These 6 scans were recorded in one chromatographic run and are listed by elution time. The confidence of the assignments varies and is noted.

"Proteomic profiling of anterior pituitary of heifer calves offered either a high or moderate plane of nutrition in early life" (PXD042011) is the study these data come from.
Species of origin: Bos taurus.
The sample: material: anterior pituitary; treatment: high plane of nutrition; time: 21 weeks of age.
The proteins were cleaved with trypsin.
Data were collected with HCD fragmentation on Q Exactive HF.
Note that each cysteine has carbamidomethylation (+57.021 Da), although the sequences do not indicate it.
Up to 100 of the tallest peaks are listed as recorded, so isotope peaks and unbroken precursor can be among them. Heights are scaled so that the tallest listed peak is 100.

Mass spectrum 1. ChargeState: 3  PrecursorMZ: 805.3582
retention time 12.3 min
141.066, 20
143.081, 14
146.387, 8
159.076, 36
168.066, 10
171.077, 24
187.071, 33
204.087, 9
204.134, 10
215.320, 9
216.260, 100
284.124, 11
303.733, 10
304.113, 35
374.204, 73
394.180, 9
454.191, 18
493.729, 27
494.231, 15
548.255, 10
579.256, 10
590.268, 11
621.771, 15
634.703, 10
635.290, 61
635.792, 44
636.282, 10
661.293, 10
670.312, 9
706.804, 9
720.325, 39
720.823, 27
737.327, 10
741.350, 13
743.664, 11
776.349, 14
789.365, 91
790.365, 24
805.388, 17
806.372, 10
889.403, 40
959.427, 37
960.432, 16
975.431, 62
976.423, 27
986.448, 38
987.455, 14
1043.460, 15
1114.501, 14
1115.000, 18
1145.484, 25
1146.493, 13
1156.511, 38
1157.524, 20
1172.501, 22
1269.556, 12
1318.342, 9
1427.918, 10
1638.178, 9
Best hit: GEP(ox)GPQGHAGAP(ox)GP(ox)P(ox)GPP(ox)GSNGSP(ox)GGK
Confidence: very low, 30%
Not ruled out: GEPGP(ox)QGHAGAP(ox)GP(ox)P(ox)GPP(ox)GSNGSP(ox)GGK [very low, 5%]; other [medium, 65%]
Interpreted peaks (first sequence):
143.081 → internal P(ox)G-CO
159.076 → a2
171.077 → internal P(ox)G
187.071 → b2
204.134 → y2
284.124 → internal P(ox)GP(ox)
374.204 → y4
394.180 → internal QGHA
454.191 → b5
493.729 → y11++
494.231 → y11++ isotope
548.255 → internal PQGHAG
590.268 → internal P(ox)GPQGH
635.290 → y14++
635.792 → y14++ isotope
720.325 → y16++
720.823 → y16++ isotope
776.349 → y9
889.403 → y10
975.431 → b11
986.448 → y11
987.455 → y11 isotope
1043.460 → y12
1114.501 → y25++
1115.000 → y25++ isotope
1145.484 → b13
1146.493 → b13 isotope
1156.511 → y13
1157.524 → y13 isotope
1269.556 → y14

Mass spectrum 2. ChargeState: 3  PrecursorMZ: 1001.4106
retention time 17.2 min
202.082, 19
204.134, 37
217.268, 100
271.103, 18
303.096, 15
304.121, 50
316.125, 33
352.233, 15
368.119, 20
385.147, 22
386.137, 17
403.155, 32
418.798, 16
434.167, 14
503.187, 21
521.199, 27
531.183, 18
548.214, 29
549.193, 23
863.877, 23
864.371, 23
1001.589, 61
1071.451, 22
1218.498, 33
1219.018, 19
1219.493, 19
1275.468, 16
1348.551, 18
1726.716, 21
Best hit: SGGNSYGSGGSSYNPGSHGGYGGSGGSSSYQGK with an M+1 precursor
Confidence: fairly high, 90%
Modifications: none
Protein: Interleukin enhancer binding factor 3 (ILF3, F1MMA0)
Species: Bos taurus
Order taken from the database: S1-G3, G7-N14, P15-H18, G19-Y21, G22-Q31, G32-K33
Interpreted peaks:
202.082 → b3
204.134 → y2
316.125 → b4
385.147 → b5-H2O
386.137 → b5-NH3
403.155 → b5
548.214 → b6-H2O
549.193 → b6-NH3
863.877 → y19++
864.371 → y19++ isotope
1071.451 → y12
1218.498 → y27++
1275.468 → b14
1348.551 → y15
1726.716 → y19

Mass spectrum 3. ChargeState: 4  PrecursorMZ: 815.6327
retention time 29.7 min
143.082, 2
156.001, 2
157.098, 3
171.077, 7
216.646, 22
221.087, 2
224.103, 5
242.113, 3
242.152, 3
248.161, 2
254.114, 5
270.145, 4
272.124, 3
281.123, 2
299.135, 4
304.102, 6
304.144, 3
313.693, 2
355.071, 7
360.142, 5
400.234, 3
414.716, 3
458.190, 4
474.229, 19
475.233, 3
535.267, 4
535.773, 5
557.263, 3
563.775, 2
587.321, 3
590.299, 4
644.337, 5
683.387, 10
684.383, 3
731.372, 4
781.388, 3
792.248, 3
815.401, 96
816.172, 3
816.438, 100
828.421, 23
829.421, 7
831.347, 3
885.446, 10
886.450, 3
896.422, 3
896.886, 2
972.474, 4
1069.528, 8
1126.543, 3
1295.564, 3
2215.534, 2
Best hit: GPSGP(ox)P(ox)GP(ox)DGNKGEP(ox)GVVGAP(ox)GTAGPSGPSGLP(ox)GER
Confidence: very low, 30%
Not ruled out: other [medium, 70%]
Interpreted peaks:
143.082 → internal GP(ox)-CO
157.098 → internal GV
171.077 → internal GP(ox)
224.103 → b3-H2O
242.113 → b3
254.114 → internal P(ox)GT-H2O
270.145 → internal P(ox)GV
272.124 → internal P(ox)GT
281.123 → b4-H2O
299.135 → b4
414.716 → y8++
474.229 → y4
475.233 → y4 isotope
535.267 → y11++
535.773 → y11++ isotope
563.775 → y12++
587.321 → y5
590.299 → y13-H2O++
644.337 → y6
731.372 → y7
828.421 → y8
829.421 → y8 isotope
885.446 → y9
886.450 → y9 isotope
896.422 → b20++
972.474 → y10
1069.528 → y11
1126.543 → y12
1295.564 → b14

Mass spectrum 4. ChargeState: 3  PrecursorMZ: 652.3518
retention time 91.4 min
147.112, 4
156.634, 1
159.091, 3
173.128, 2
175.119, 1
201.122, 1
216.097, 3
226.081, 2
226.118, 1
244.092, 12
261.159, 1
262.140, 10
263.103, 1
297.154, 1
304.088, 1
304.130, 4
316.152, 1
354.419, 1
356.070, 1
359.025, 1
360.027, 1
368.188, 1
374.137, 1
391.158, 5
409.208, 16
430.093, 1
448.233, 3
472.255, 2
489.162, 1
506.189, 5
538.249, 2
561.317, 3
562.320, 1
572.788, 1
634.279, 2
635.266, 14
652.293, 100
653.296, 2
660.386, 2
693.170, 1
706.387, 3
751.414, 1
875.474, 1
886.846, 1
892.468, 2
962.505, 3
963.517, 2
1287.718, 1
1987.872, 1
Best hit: APAQPLQWVSSQVLLCR with an M+2 precursor
Confidence: high, 99%
Modifications: only the fixed ones
Protein: Transmembrane protein 201 (TMEM201, Q32PF0)
Species: Bos taurus
Order taken from the database: A1-Q4, P5-Q7, S11-Q12, L15-C16
Interpreted peaks:
159.091 → W immonium
175.119 → y1
368.188 → b4
448.233 → y3
561.317 → y4
562.320 → y4 isotope
660.386 → y5
706.387 → b7
875.474 → y7
892.468 → b8
962.505 → y8
963.517 → y8 isotope

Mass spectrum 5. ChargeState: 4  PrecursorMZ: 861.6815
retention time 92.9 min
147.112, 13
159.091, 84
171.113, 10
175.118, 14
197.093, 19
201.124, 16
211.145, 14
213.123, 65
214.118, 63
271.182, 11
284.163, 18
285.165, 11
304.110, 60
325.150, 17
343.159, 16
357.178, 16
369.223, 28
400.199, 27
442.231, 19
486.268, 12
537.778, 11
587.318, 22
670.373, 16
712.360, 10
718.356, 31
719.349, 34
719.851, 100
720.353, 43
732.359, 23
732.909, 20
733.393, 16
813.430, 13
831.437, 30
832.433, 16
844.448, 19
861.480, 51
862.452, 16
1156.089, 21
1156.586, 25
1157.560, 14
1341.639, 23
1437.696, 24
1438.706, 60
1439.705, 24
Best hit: VNWPGTEFSLPTTGVLYKEDNYVIMTTTHK with an M+2 precursor
Confidence: fairly high, 90%
Modifications: none
Protein: Endoplasmic reticulum lectin (ERLEC1, A0AAA9SSZ3)
Species: Bos taurus
Order taken from the database: V1-N2, P4-L10, P11-V23, T27-H29
Interpreted peaks:
147.112 → y1
159.091 → W immonium
197.093 → b2-NH3
214.118 → b2
357.178 → internal PTTG
400.199 → b3
486.268 → y4
587.318 → y5
718.356 → y6
813.430 → y7-H2O
831.437 → y7
1156.089 → y20++
1156.586 → y20++ isotope

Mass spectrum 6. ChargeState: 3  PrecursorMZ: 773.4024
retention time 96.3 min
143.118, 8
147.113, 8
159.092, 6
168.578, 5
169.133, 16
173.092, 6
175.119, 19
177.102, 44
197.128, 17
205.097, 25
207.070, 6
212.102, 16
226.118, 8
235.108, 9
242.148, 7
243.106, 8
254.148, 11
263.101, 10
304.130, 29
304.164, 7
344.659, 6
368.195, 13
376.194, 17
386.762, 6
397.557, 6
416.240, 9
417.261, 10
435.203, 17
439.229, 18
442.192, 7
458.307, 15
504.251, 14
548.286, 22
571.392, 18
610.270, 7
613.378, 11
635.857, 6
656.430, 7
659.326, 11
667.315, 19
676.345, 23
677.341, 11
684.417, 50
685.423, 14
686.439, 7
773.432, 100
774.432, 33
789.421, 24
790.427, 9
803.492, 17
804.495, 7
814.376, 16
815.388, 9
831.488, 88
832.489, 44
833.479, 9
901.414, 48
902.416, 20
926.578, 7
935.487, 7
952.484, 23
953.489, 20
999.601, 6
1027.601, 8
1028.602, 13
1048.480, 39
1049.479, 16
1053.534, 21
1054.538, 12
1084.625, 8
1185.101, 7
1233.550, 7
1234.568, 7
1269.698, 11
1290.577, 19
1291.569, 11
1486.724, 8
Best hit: RFLPVAFPVGNAFSFYQSNR with an M+1 precursor
Confidence: high, 99%
Modifications: none
Protein: Endoplasmic reticulum transmembrane helix translocase (ATP13A1, F1MYA8)
Species: Bos taurus
Order taken from the database: R1-L3, P4-V5, P8-V9, N11-A12, S18-N19
Interpreted peaks:
169.133 → internal PV-CO
175.119 → y1
197.128 → internal PV
235.108 → internal FS
243.106 → internal GNA
254.148 → internal PVG
376.194 → y3
416.240 → b7++
417.261 → b3
439.229 → internal PVGNA
504.251 → y4
613.378 → b5
667.315 → y5
684.417 → b6
685.423 → b6 isotope
803.492 → a7
804.495 → a7 isotope
814.376 → y6
831.488 → b7
832.489 → b7 isotope
901.414 → y7
902.416 → y7 isotope
1027.601 → b9
1028.602 → b9 isotope
1048.480 → y8
1049.479 → y8 isotope
1084.625 → b10
1233.550 → y10
1269.698 → b12
1290.577 → y11
1291.569 → y11 isotope
1486.724 → y13